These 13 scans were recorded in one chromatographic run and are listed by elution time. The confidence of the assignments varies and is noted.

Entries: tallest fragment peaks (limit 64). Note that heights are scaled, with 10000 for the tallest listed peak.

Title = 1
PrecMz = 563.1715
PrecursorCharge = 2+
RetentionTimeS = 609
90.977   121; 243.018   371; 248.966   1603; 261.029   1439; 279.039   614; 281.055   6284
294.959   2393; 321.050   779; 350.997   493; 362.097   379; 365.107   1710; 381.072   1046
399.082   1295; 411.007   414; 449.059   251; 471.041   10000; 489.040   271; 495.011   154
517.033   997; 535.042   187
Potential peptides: no confident match

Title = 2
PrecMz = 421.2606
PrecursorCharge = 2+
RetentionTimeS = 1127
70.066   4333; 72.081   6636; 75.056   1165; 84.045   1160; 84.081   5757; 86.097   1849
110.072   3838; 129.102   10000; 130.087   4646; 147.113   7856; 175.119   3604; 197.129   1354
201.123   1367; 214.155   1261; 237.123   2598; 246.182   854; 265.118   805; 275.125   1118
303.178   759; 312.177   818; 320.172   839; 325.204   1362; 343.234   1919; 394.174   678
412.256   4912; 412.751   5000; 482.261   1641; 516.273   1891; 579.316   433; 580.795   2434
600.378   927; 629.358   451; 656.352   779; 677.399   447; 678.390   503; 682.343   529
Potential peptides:
1) QIKEPVK [75%]
2) none of these [25%]
Ion assignments: immonium P = 70.066, immonium V = 72.081, immonium E-H2O = 84.045, immonium K-NH3 = 84.081, immonium L/I = 86.097, y1-H2O = 129.102, y1-NH3 = 130.087, y1 = 147.113, PV internal = 197.129, a2 = 214.155, y2 = 246.182, y3 = 343.234, prec-H2O++ = 412.256, prec-NH3++ = 412.751, b4-NH3 = 482.261, b5-NH3 = 579.316, y5 = 600.378, b6-H2O = 677.399, b6-NH3 = 678.390

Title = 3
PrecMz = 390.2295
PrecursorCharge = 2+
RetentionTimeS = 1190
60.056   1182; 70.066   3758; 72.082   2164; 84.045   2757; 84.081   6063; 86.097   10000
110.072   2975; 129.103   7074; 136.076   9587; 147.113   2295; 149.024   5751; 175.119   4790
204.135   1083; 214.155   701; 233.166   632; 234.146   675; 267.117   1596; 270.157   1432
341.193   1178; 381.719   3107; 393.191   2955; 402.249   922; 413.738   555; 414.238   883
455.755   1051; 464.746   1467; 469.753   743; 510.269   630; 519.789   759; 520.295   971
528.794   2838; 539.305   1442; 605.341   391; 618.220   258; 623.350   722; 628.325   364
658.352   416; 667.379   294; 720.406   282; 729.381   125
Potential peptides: not identified

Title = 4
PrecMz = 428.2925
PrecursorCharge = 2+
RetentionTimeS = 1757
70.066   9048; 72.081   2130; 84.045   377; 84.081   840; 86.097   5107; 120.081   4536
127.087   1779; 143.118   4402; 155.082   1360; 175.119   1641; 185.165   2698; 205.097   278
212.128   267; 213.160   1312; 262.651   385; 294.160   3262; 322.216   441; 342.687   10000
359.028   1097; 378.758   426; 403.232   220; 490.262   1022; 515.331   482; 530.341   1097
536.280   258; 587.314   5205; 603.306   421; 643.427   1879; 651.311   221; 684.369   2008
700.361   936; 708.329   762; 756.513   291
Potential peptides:
1) VLINIRK [30%]
2) VLLKQVR [25%]
3) none of these [45%]
More than one sequence is compatible with the scan.
Ion assignments for the first candidate: immonium V = 72.081, immonium K-NH3 = 84.081, immonium L/I = 86.097, a2 = 185.165, b2 = 213.160, y5++ = 322.216, y6++ = 378.758, y4 = 530.341, y5 = 643.427, y6 = 756.513

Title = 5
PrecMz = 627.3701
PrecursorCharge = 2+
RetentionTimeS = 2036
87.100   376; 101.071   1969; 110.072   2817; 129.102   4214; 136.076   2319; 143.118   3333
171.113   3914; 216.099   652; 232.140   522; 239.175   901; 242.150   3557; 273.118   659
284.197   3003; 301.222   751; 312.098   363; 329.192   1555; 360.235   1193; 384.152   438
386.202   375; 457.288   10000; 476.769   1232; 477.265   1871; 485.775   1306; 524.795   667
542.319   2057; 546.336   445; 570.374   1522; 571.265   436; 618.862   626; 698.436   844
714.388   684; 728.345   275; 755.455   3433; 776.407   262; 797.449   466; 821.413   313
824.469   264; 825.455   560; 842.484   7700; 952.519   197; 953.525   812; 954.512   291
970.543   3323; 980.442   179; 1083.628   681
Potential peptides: not identified

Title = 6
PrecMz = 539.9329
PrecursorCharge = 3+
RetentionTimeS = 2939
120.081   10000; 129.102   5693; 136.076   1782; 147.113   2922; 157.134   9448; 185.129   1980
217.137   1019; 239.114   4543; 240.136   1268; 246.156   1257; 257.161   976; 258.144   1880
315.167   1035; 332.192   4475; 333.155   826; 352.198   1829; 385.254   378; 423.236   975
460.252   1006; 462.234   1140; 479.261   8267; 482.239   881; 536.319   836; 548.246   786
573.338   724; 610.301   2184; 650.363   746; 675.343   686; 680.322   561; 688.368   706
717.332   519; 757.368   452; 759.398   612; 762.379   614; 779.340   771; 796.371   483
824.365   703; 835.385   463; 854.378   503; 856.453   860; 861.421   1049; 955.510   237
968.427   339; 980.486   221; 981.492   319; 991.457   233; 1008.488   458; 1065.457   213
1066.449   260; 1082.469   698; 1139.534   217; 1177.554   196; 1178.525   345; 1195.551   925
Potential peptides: no confident match

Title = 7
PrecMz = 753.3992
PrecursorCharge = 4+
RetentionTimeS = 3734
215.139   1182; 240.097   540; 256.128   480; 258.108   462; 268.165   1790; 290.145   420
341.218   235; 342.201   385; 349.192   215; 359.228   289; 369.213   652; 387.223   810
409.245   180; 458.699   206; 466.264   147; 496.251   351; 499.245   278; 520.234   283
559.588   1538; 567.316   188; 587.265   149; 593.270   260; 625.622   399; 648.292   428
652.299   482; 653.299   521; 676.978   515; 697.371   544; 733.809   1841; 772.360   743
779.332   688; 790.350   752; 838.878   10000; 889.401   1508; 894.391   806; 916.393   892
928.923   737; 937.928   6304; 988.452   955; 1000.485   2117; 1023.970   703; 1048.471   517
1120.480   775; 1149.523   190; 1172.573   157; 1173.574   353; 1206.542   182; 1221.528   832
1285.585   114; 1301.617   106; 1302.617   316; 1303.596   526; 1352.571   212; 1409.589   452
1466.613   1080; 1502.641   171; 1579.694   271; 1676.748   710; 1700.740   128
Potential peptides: no peptide assigned
Several fragments fit a peptide of similar m/z: EQPPRFAQPGTFEFEYASR/3 at m/z 753.03, with b2 = 258.108, y4 = 496.251, y6 = 772.360, y8 = 1048.471, y9 = 1149.523, y10 = 1206.542, y11 = 1303.596

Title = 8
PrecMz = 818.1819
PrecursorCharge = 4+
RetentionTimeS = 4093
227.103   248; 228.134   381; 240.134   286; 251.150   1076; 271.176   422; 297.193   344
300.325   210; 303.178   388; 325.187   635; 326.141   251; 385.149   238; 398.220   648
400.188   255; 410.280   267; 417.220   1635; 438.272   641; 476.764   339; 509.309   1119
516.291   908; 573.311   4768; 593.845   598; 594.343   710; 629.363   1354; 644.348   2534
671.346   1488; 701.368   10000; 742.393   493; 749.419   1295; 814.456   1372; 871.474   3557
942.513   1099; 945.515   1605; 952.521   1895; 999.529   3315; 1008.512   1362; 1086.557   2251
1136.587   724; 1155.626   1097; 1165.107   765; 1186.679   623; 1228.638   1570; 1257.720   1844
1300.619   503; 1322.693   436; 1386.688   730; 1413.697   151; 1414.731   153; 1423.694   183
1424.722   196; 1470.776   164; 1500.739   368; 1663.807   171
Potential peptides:
1) KDKYTLPGGLLAPGGNSMASGVGVGAGLGAGVNQR [90%]
Mass error: -0.0 ppm | Taxon: Mus musculus
Ion assignments: b2-NH3 = 227.103, GGL internal = 228.134, y2 = 303.178, LPGG internal = 325.187, y3 = 417.220, PGGLL internal = 438.272, PGGLLA internal = 509.309, y4 = 516.291, y5 = 573.311, b11++ = 593.845, b11++ isotope = 594.343, b12++ = 629.363, y6 = 644.348, y7 = 701.368, b6 = 749.419, y8 = 814.456, y9 = 871.474, y10 = 942.513, y11 = 999.529, b21++ = 1008.512, b23++ = 1086.557, y13 = 1155.626, b11 = 1186.679, b27++ = 1228.638, b12 = 1257.720
Apparently also in the isolation window: ADGPRPSLDYVELSPLAPSSPQR/3 at m/z 818.09, with y6 = 671.346, y9 = 952.521, b12 = 1300.619, b13 = 1413.697, b14 = 1500.739

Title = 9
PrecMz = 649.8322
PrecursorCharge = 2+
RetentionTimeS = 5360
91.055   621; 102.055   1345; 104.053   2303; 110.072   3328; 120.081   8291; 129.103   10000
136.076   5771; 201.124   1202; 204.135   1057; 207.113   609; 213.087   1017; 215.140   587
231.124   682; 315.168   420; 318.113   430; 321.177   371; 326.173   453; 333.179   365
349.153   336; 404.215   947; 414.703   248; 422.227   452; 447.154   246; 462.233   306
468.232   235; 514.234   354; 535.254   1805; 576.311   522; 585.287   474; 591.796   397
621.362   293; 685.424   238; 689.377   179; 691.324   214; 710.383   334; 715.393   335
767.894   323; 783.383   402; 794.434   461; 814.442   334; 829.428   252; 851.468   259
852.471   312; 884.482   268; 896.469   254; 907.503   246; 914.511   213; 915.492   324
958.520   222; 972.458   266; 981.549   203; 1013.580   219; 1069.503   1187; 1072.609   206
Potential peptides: unassigned

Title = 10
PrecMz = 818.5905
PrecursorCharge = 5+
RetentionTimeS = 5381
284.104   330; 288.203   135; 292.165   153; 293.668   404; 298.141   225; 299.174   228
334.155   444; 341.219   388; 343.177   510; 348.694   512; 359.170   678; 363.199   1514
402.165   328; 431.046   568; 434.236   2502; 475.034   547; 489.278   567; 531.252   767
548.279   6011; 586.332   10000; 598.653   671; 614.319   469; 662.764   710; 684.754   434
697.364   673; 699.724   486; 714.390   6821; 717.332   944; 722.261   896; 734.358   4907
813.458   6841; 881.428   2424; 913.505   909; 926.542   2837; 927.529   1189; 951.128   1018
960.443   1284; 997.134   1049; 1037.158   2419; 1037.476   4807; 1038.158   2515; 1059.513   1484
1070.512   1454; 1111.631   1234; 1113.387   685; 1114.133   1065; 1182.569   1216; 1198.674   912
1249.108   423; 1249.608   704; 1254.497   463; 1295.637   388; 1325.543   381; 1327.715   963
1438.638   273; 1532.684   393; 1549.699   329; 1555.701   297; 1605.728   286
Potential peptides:
1) YGSSHTDVIVTENEKTAEFFLQHVDSACVFWNASTR [90%]
Mass error: +3.7 ppm | Taxon: Mus musculus
Ion assignments: y6-NH3++ = 359.170, y3 = 363.199, y4 = 434.236, y5-NH3 = 531.252, y5 = 548.279, y6-NH3 = 717.332, y6 = 734.358, y7 = 881.428, b9 = 960.443, b10 = 1059.513, b22++ = 1249.108, b22++ isotope = 1249.608, y13-NH3 = 1438.638, b14 = 1532.684

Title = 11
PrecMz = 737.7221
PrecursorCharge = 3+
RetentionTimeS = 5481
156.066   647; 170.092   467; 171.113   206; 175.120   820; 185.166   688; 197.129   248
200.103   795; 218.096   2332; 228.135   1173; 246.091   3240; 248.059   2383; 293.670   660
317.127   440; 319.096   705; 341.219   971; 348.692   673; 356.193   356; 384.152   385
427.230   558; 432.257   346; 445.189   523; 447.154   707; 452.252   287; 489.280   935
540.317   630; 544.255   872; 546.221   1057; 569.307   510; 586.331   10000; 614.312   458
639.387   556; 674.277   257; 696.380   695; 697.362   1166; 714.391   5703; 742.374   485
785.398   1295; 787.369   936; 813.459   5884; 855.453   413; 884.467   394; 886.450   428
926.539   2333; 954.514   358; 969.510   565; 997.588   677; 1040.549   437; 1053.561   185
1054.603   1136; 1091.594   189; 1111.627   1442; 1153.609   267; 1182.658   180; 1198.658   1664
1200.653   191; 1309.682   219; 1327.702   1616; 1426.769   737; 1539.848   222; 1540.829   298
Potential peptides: unassigned

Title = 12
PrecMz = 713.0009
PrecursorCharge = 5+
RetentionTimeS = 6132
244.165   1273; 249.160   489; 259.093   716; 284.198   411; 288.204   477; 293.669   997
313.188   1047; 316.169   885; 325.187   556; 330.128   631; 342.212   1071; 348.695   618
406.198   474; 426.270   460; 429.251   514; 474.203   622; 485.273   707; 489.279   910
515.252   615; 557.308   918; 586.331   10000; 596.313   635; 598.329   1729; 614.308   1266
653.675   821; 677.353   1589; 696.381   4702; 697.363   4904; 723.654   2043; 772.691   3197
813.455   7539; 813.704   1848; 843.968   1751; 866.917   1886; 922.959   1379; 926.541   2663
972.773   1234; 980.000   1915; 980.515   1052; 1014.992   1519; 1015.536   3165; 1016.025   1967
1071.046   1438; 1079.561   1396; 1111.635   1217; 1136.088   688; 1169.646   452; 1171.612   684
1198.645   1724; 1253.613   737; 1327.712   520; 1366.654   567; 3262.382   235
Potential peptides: unassigned

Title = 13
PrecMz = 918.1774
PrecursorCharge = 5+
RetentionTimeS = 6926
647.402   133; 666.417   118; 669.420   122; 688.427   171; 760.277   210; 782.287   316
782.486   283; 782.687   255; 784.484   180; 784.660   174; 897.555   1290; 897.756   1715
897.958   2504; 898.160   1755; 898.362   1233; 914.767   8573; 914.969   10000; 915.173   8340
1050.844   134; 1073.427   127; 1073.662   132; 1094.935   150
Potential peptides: unknown

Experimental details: Taxon: Mus musculus. For digestion, trypsin was used. The peptide ions were fragmented by HCD; the mass spectrometer was Q Exactive HF-X.